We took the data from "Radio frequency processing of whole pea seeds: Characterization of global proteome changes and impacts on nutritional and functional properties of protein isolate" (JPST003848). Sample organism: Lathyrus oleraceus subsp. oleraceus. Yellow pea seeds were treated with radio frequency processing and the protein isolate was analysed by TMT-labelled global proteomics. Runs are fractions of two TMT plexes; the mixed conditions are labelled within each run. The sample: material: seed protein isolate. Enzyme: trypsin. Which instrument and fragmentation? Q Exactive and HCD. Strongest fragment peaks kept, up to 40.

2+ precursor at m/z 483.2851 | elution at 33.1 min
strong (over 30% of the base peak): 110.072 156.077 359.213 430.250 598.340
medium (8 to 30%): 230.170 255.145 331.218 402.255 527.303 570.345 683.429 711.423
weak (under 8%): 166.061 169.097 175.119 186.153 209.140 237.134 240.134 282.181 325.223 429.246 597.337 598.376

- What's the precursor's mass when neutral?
  It is 964.556 Da, since (m/z − 1.00728) × 2 gives that value.

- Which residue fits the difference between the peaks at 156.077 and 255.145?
  The two peaks differ by 99.068; this matches valine (V), residue mass 99.068.

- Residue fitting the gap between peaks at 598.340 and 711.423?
  The gap is 113.083, which matches leucine or isoleucine (L/I), residue mass 113.084.

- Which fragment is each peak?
  110.072 = imm. H, 156.077 = y1, 169.097 = AP internal, 230.170 = cleaved tag, 237.134 = y2-H2O, 240.134 = APA internal, 255.145 = y2, 282.181 = PAI internal, 331.218 = a1, 359.213 = b1, 402.255 = a2, 430.250 = b2, 527.303 = b3, 570.345 = a4, 598.340 = b4, 683.429 = a5, 711.423 = b5

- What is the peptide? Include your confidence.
  - (tmt)-EAPAIVH (near certain, 99%)

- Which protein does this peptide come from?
  Cupin type-1 domain-containing protein (KIW84_024656, A0A9D5BCZ9, Pisum sativum), residues 205 to 211.

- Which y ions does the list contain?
  y1 and y2.

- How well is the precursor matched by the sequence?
  m/z calculated: 483.2845. Resulting error: +1.2 ppm.

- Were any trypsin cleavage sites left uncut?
  No site was missed.